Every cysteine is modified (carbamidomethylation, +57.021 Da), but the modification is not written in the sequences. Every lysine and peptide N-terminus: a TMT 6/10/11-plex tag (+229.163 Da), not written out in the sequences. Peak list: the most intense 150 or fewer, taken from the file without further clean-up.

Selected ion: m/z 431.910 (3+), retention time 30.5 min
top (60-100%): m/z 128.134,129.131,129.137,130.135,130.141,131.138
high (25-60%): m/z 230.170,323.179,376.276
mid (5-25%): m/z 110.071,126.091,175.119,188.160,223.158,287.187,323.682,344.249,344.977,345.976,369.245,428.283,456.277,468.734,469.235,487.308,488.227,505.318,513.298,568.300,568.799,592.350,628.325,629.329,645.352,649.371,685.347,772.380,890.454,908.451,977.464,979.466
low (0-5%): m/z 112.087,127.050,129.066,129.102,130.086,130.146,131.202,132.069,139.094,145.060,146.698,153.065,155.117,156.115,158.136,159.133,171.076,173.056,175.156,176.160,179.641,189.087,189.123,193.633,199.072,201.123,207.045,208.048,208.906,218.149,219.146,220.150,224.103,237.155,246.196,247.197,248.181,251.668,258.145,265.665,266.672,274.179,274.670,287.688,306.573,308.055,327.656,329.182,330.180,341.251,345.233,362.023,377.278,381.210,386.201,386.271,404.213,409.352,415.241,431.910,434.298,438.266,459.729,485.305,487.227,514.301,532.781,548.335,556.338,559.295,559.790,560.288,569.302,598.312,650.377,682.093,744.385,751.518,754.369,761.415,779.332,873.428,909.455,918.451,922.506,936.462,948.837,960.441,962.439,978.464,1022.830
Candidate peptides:
1. RSGDGSEK: 99%
Mods: only the fixed ones | Chemical formula: C47[13C]8H94N14[15N]2O19 | Backbone bonds with an ion: 7 of 7 | Protein match: Splicing factor, arginine/serine-rich 19 (SCAF1, Q9H7N4) | Residues: 654-661 | Organism: Homo sapiens | Order not fixed by the main ion series: none
Interpreted peaks:
mz,ion
112.087,R-NH3 immonium
127.050,int(SG-H2O)
128.134,tag reporter
129.131,tag reporter
129.137,tag reporter
130.135,tag reporter
130.141,tag reporter
130.146,tag reporter
131.138,tag reporter
145.060,int(SG)
173.056,int(GD)
230.170,whole tag
237.155,b2++
265.665,b3++
323.179,b4++
323.682,b4++ iso1
376.276,y1
377.278,y1 iso1
386.201,b6-H2O++
386.271,b1
431.910,precursor+++
456.277,b2-NH3
459.729,b7++
487.308,y2-H2O
505.318,y2
513.298,b3-NH3
514.301,b3-NH3 iso1
592.350,y3
628.325,b4-NH3
629.329,b4-NH3 iso1
645.352,b4
649.371,y4
650.377,y4 iso1
685.347,b5-NH3
772.380,b6-NH3
890.454,a7
908.451,y7
909.455,y7 iso1
918.451,b7

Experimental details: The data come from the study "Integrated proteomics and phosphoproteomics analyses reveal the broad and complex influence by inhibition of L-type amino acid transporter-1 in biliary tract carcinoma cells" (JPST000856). Source organism: Homo sapiens. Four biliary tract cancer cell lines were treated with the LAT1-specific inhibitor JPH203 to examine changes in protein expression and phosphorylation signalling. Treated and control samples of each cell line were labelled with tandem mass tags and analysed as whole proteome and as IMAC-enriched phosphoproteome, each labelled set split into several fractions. Sample conditions: strain: KKU-213; material: biliary tract cancer cells; extract: whole proteome. Protease for the digest: trypsin. Run on Q Exactive.